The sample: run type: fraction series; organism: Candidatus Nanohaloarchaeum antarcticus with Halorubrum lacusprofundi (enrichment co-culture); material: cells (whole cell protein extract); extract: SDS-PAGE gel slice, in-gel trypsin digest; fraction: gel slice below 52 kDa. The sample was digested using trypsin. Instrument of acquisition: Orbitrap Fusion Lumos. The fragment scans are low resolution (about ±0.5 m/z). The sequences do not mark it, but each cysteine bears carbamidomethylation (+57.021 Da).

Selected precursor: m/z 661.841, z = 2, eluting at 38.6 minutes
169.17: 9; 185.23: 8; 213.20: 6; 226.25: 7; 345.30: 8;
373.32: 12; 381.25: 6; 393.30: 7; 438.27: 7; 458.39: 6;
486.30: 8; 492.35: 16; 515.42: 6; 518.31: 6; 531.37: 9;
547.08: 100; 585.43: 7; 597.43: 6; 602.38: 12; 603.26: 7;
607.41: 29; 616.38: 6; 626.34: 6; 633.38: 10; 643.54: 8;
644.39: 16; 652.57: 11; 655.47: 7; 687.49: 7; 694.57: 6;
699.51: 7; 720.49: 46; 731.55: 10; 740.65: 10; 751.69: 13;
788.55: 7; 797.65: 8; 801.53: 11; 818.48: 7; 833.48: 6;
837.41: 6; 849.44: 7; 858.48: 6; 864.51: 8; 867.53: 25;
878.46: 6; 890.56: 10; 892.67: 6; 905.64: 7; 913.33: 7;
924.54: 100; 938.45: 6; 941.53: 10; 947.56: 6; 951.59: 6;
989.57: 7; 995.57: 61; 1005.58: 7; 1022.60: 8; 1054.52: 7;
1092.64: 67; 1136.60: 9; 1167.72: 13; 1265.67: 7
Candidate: ETPAGFIDVFAR
Reliability: 99%
Formula: C61H91N15O18
Monoisotopic mass: 1321.6667 Da
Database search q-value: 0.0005
Observed mass: 1321.667 Da
Order not shown by the fragments: F10-R12
Fragment matches: 213.20 = b(2)-H2O, 381.25 = b(4)-H2O, 393.30 = y(3), 438.27 = b(5)-H2O, 492.35 = y(4), 547.08 = y(10)++, 585.43 = b(6)-H2O, 597.43 = y(11)++, 607.41 = y(5), 720.49 = y(6), 849.44 = y(7)-H2O, 867.53 = y(7), 924.54 = y(8), 995.57 = y(9), 1092.64 = y(10)